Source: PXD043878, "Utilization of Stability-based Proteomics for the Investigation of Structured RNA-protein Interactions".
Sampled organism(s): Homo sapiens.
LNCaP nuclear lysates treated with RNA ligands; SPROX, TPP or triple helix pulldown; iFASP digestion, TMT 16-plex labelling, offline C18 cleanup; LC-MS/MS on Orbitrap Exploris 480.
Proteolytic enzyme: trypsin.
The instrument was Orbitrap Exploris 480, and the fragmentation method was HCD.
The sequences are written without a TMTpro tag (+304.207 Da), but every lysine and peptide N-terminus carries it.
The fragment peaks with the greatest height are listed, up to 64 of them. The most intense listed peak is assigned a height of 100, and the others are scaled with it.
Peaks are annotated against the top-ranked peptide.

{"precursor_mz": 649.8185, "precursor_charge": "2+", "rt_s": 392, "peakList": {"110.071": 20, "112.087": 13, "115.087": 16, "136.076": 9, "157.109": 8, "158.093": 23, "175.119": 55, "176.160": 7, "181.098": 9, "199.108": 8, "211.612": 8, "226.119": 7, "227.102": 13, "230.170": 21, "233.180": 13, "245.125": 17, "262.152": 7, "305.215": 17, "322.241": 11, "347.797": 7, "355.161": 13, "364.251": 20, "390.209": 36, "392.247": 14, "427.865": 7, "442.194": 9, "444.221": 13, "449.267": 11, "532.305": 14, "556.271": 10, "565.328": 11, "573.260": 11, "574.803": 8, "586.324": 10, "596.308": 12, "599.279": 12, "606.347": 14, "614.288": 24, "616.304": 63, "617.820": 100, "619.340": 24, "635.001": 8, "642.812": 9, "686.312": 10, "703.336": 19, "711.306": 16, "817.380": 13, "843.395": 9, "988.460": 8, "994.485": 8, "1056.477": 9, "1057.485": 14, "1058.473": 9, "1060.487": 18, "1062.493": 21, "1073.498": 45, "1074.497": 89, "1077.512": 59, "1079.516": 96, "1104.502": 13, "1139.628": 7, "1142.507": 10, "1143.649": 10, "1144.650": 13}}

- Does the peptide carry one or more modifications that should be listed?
  Yes. Modification(s): oxidation on M3.

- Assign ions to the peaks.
  175.119: y1+, 262.152: y2+, 390.209: y3+, 616.304: y5+, 703.336: y6+, 392.247: b1+, 449.267: b2+, 596.308: b3+, 157.109: y1-H2O+, 158.093: y1-NH3+, 245.125: y2-NH3+, 599.279: y5-NH3+, 686.312: y6-NH3+, 843.395: y8-CH4SO+, 532.305: b3-CH4SO+, 619.340: b4-CH4SO+, 364.251: a1+, 617.820: precursor-CH4SO++, 355.161: internal-PEQ, 442.194: internal-SPEQ, 112.087: imm R-NH3, 305.215: tag ion

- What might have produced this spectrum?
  {"SGM[Oxidation]SPEQSR": "99%"}

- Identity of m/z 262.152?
  The peak at m/z 262.152 is the ion y2+, which here means the last 2 residues (SR), charge 1+.